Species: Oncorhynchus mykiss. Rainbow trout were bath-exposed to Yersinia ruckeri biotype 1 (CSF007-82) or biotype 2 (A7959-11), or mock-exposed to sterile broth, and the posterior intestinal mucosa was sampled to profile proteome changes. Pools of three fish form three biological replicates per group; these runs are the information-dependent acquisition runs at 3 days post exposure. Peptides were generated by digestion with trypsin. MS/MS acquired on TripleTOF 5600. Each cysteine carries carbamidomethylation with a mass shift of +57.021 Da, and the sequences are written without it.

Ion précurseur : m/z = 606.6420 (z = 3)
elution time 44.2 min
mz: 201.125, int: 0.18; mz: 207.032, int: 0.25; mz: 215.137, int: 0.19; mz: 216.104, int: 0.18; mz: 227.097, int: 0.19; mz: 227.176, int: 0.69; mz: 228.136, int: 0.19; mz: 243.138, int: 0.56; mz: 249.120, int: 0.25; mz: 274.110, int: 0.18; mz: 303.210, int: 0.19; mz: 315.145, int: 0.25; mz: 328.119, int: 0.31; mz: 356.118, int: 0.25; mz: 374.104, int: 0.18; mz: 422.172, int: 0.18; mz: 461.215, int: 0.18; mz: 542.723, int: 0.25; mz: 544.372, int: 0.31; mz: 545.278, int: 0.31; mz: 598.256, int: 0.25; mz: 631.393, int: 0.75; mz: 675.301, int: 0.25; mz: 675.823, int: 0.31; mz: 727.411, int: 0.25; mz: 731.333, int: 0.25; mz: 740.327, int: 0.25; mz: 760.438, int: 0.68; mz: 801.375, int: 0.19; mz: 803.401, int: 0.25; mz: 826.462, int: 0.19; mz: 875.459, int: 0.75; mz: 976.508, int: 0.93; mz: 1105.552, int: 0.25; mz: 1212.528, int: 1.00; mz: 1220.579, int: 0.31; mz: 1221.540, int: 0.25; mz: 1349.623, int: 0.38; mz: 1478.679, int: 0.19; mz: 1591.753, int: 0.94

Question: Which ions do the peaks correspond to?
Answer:
ion	m/z
y2+ +KR	303.210
y6+	631.393
y7+ +E	760.438
y8+ +D	875.459
y9+ +T	976.508
y10+ +E	1105.552
y11+ +D	1220.579
y12+ +E	1349.623
y13+ +E	1478.679
y14+ +L	1591.753
b2+ +LL	227.176
y13-NH3++	731.333

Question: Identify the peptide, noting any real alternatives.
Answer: LLLEEDETDESGAIKR (prob. 0.99)

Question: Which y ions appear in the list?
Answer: y2, y6, y7, y8, y9, y10, y11, y12, y13 and y14.

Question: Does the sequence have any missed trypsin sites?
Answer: Missed after K15; count 1.

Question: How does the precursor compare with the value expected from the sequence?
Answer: With a calculated m/z of 606.6424, the error comes to -0.7 ppm.

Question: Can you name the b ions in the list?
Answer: b2.